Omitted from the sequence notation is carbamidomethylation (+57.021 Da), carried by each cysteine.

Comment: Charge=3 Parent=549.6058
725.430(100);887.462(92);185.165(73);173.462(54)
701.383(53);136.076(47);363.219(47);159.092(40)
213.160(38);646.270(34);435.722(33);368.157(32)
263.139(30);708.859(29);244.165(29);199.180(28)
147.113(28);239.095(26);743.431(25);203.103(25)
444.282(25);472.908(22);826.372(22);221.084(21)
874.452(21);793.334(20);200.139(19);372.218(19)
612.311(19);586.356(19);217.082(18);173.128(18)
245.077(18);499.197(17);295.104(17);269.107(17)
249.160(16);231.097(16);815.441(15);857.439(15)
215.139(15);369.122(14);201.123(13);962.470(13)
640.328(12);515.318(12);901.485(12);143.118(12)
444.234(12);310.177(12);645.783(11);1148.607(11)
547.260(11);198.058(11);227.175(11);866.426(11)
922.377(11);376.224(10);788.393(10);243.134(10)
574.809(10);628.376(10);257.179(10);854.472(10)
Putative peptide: TEHMFFEPDRIPK 0.99
Molecular formula: C75H111N19O21S | Precursor mass error: +2.0 ppm | Intensity explained: 32% | Cleavages seen: 11 of 12 | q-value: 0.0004
Assignments: 147.113 (y1), 203.103 (a2), 231.097 (b2), 244.165 (y2), 257.179 (y4^2+), 363.219 (y6^2+), 368.157 (b3), 472.908 (y11^3+), 499.197 (b4), 574.809 (y9^2+), 628.376 (y5), 640.328 (y10^2+), 645.783 (b10^2+), 646.270 (b5), 708.859 (y11^2+), 725.430 (y6), 793.334 (b6), 854.472 (y7), 922.377 (b7), 1148.607 (y9)

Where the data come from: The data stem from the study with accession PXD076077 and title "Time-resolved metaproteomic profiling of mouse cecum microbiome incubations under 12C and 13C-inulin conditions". Peptides were produced with trypsin as the protease. MS instrument: Orbitrap Fusion | fragmentation: HCD.